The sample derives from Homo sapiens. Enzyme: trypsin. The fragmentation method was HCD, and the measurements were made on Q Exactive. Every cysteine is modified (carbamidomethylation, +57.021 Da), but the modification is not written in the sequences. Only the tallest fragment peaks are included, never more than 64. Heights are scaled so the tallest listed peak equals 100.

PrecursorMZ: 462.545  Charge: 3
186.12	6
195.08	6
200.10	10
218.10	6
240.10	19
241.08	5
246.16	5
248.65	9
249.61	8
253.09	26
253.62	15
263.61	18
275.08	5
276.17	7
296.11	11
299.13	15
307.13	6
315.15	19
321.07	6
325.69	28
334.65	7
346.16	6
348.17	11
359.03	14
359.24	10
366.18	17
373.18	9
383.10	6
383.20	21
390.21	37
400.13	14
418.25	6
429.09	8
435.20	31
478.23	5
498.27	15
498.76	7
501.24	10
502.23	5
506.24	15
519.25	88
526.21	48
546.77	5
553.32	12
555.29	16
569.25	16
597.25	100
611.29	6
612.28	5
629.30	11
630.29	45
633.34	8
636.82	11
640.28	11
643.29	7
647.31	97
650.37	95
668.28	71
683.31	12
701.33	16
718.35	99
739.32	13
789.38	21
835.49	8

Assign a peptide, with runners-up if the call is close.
{"HDLCAAAQENTR": "99%"}

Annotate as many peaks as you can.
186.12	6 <?>
195.08	6 <?>
200.10	10 <int(AQ)>
218.10	6 <?>
240.10	19 <?>
241.08	5 <?>
246.16	5 <?>
248.65	9 <?>
249.61	8 <?>
253.09	26 <b2>
253.62	15 <?>
263.61	18 <b4 2+>
275.08	5 <?>
276.17	7 <y2>
296.11	11 <?>
299.13	15 <b5 2+>
307.13	6 <?>
315.15	19 <y5-H2O 2+>
321.07	6 <?>
325.69	28 <?>
334.65	7 <b6 2+>
346.16	6 <?>
348.17	11 <b3-H2O>
359.03	14 <?>
359.24	10 <?>
366.18	17 <b3>
373.18	9 <y3-NH3>
383.10	6 <?>
383.20	21 <?>
390.21	37 <y3>
400.13	14 <?>
418.25	6 <?>
429.09	8 <?>
435.20	31 <?>
478.23	5 <?>
498.27	15 <?>
498.76	7 <?>
501.24	10 <y4-H2O>
502.23	5 <y4-NH3>
506.24	15 <?>
519.25	88 <y4>
526.21	48 <b4>
546.77	5 <?>
553.32	12 <?>
555.29	16 <?>
569.25	16 <a5>
597.25	100 <b5>
611.29	6 <?>
612.28	5 <?>
629.30	11 <y5-H2O>
630.29	45 <y5-NH3>
633.34	8 <?>
636.82	11 <?>
640.28	11 <a6>
643.29	7 <?>
647.31	97 <y5>
650.37	95 <?>
668.28	71 <b6>
683.31	12 <?>
701.33	16 <y6-NH3>
718.35	99 <y6>
739.32	13 <b7>
789.38	21 <y7>
835.49	8 <?>

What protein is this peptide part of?
Stanniocalcin-2 (STC2, O76061), residues 143 to 154.